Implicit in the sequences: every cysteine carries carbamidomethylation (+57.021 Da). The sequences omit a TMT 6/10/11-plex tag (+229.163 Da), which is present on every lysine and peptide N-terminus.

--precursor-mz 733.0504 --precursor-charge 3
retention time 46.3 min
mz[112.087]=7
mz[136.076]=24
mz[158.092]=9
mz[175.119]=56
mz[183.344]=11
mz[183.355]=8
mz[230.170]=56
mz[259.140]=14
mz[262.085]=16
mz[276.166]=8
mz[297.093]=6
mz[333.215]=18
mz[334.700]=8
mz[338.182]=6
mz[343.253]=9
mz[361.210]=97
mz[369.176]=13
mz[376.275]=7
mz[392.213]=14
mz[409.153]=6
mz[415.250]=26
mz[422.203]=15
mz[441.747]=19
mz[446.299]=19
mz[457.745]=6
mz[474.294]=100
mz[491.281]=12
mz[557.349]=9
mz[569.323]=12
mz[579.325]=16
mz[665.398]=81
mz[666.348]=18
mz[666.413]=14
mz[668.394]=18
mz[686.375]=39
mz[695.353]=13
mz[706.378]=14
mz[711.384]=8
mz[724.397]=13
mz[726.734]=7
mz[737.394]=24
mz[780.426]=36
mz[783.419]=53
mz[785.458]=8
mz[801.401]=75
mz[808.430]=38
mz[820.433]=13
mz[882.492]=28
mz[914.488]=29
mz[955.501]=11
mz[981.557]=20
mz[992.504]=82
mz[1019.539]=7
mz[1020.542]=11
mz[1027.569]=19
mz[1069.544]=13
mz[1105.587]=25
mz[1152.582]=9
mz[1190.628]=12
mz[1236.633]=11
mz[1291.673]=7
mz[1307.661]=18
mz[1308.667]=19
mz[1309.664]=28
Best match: ANPGVDVVM(+15.99)NFAASGALYR, probability 99%
Theoretical neutral mass: 2196.1200 Da | Mass error: +4.2 ppm | Explained intensity: 31% | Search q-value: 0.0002 | Protein: Molybdate ABC transporter substrate-binding protein (modA, A0A6P1ZHP4) | Organism: Oceanidesulfovibrio marinus | Measured neutral mass: 2196.129 Da | Order not fixed by the main ion series: A1-N2, P3-G4, A13-S14, G15-L17
Annotated peaks:
| m/z | ion |
|---|---|
| 175.119 | y1 |
| 338.182 | y2 |
| 579.325 | y5 |
| 737.394 | y7 |
| 808.430 | y8 |
| 955.501 | y9 |
| 1069.544 | y10 |
| 415.250 | b2 |
| 569.323 | b4 |
| 668.394 | b5 |
| 783.419 | b6 |
| 882.492 | b7 |
| 981.557 | b8 |
| 158.092 | y1-NH3 |
| 1152.582 | y11-CH4SO |
| 369.176 | PGVD internal |
| 409.153 | M(+15.99)NF internal |
| 112.087 | Imm-R-NH3 |
| 136.076 | Imm-Y |
| 230.170 | intact tag |

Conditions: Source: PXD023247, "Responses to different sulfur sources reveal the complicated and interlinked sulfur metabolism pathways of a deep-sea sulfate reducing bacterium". The specimen is from Oceanidesulfovibrio marinus. Experimental condition: run type: fraction series; strain: CS1; material: cells. Cleavage enzyme: trypsin. Fragmentation was carried out by HCD, with Q Exactive Plus as the instrument.